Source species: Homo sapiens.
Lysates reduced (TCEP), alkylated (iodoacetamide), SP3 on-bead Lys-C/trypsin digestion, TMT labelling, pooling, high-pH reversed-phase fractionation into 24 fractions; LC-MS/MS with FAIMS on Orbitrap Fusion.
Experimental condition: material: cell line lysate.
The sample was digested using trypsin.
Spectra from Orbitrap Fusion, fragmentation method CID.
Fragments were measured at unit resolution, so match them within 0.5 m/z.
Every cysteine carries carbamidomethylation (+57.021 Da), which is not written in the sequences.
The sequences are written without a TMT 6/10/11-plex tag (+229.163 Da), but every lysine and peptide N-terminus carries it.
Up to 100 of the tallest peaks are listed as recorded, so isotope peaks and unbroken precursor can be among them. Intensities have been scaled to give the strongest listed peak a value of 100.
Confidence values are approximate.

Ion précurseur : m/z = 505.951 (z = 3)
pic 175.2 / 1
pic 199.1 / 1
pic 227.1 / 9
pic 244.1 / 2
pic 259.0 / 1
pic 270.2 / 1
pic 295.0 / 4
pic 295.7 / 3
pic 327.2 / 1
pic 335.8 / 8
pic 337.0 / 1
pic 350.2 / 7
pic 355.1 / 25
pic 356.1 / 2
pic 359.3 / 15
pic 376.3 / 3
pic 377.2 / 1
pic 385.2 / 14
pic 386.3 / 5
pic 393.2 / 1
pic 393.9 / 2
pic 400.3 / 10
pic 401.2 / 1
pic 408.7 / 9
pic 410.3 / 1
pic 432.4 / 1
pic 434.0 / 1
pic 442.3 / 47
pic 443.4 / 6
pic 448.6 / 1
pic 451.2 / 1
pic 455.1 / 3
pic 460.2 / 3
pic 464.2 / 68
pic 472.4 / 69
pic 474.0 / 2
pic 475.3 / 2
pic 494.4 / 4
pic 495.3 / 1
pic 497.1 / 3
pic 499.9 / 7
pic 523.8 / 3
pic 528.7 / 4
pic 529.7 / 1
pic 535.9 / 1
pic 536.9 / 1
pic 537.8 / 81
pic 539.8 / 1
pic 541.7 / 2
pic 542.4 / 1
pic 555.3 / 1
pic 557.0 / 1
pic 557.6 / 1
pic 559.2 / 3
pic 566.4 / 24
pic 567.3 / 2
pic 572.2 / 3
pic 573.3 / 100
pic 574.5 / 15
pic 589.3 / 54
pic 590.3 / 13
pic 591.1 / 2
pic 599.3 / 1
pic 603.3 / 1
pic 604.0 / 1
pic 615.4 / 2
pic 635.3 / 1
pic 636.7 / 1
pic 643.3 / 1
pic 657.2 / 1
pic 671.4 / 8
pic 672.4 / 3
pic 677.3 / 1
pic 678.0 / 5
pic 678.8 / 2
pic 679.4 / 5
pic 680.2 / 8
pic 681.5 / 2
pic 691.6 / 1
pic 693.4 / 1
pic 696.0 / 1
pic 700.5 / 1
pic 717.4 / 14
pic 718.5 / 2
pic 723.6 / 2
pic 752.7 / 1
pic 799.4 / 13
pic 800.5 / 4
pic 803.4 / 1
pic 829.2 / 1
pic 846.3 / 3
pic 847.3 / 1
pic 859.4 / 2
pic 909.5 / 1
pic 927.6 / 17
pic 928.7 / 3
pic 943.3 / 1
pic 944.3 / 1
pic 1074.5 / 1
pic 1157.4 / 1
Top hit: TEIPEQFGPIR
ID confidence: 99%
PTMs: only the fixed ones
Molecular formula: C66[13C]4H111N16[15N]O20
Theoretical neutral mass: 1514.8296 Da
Backbone bonds with an ion: 8 of 10
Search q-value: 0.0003
Protein match: Echinoderm microtubule-associated protein-like 1 (EML1, O00423)
Protein positions: 497-507
Taxon: Homo sapiens
Measured neutral mass: 1514.831 Da
Matched peaks:
| m/z | ion |
|---|---|
| 295.0 | y(5)^2+ |
| 335.8 | b(4)^2+ |
| 359.3 | y(6)^2+ |
| 385.2 | y(3) |
| 386.3 | y(3) M+1 |
| 400.3 | b(5)^2+ |
| 442.3 | y(4) |
| 443.4 | y(4) M+1 |
| 460.2 | b(2) |
| 464.2 | b(6)^2+ |
| 472.4 | y(8)^2+ |
| 537.8 | b(7)^2+ |
| 566.4 | b(8)^2+ |
| 573.3 | b(3) |
| 574.5 | b(3) M+1 |
| 589.3 | y(5) |
| 590.3 | y(5) M+1 |
| 671.4 | b(10)^2+ |
| 717.4 | y(6) |
| 718.5 | y(6) M+1 |
| 799.4 | b(5) |
| 800.5 | b(5) M+1 |
| 846.3 | y(7) |
| 847.3 | y(7) M+1 |
| 927.6 | b(6) |
| 928.7 | b(6) M+1 |